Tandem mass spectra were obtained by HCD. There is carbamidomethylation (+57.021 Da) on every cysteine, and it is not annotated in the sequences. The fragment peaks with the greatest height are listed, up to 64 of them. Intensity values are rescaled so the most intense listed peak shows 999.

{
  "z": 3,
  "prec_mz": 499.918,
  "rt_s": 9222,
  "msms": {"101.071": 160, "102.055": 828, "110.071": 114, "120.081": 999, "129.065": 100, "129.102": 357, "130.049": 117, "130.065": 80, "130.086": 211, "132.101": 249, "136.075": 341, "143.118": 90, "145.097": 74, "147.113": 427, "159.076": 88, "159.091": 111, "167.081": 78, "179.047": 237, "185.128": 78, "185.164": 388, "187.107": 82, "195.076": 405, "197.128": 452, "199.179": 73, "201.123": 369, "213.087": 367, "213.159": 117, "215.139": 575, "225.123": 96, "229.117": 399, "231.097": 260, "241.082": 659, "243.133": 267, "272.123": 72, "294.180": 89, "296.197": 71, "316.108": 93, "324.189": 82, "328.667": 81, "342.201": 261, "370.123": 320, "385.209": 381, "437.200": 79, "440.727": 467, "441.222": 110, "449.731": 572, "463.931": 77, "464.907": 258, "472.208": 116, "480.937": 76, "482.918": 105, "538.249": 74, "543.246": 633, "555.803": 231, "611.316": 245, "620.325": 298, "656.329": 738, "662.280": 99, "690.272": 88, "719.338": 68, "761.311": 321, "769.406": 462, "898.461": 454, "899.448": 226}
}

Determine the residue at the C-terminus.
C, that is, cysteine.

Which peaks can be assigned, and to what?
{"102.055": "a1", "110.071": "Imm-H", "179.047": "y1", "185.128": "int. LA", "185.164": "int. LV-CO", "201.123": "int. VE-CO", "213.159": "int. LV", "215.139": "int. EL-CO", "225.123": "int. EL-H2O", "229.117": "int. VE", "231.097": "a2", "241.082": "b2-H2O", "243.133": "int. EL", "272.123": "y4^2+", "316.108": "y2", "324.189": "int. ELV-H2O", "328.667": "y5^2+", "342.201": "int. ELV", "370.123": "b3-H2O", "385.209": "y6^2+", "440.727": "y7-H2O^2+", "441.222": "y7-NH3^2+", "449.731": "y7^2+", "472.208": "y3", "543.246": "y4", "555.803": "y9^2+", "611.316": "y10-H2O^2+", "620.325": "y10^2+", "656.329": "y5", "769.406": "y6", "898.461": "y7"}

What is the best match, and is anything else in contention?
EEELVELLARHC
ID confidence: 0.99

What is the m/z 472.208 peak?
The ion observed at m/z 472.208 is y3. It represents the last 3 residues (RHC), charge 1+.

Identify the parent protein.
Unconventional myosin-VIIb (MYO7B, Q6PIF6), residues 1324 to 1335.

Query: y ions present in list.
y1, y2, y3, y4, y5, y6, y7, y9 and y10.